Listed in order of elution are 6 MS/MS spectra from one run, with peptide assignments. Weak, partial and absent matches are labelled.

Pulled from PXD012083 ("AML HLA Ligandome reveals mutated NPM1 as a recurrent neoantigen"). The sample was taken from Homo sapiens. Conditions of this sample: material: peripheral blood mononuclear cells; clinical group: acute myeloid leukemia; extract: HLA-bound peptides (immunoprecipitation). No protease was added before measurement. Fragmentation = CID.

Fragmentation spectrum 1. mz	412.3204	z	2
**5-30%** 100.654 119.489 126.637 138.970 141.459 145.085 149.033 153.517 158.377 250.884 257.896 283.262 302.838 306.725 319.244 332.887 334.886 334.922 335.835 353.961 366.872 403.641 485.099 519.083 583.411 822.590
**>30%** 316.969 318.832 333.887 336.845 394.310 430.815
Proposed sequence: unassigned

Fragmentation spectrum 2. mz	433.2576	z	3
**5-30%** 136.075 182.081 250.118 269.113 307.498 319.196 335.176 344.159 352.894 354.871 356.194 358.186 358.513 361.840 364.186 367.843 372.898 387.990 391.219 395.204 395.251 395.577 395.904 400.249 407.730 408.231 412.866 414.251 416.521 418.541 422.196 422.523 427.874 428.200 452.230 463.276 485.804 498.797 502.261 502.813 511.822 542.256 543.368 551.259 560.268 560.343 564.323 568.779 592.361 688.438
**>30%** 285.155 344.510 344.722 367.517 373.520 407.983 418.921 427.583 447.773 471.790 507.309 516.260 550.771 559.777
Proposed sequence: no confident match

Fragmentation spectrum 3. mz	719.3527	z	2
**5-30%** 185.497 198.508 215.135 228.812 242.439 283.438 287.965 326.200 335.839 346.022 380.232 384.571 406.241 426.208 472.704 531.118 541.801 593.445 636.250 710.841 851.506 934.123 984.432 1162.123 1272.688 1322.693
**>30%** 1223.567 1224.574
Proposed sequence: no reliable match

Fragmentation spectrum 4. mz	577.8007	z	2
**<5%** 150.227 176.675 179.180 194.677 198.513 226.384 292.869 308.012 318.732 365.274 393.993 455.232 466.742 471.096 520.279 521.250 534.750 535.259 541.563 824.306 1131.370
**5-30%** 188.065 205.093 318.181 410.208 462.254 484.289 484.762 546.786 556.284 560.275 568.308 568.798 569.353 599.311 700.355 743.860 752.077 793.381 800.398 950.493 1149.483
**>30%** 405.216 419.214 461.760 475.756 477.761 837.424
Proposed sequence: AEIRETHLW (90%)
Error: -1.0 ppm
Backbone bonds with an ion: 5 of 8
Peak annotations: y1 = 205.09, y2 = 318.18, y3 = 455.23, y4 = 556.28, y7++ = 477.76, b5 = 599.31, b6 = 700.36, b7 = 837.42, b7++ = 419.21, b8 = 950.49, b8++ = 475.76, b7-H2O++ = 410.21, b8-H2O++ = 466.74, prec-H2O++ = 568.80

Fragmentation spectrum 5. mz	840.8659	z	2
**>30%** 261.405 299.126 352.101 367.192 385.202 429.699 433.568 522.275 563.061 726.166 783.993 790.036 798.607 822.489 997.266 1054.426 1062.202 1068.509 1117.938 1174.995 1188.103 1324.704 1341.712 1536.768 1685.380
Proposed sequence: none found

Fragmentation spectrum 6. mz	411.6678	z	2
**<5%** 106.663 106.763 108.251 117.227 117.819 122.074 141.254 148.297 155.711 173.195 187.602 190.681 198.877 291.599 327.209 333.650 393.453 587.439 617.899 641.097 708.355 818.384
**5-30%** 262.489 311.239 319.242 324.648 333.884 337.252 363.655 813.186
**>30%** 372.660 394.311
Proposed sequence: unknown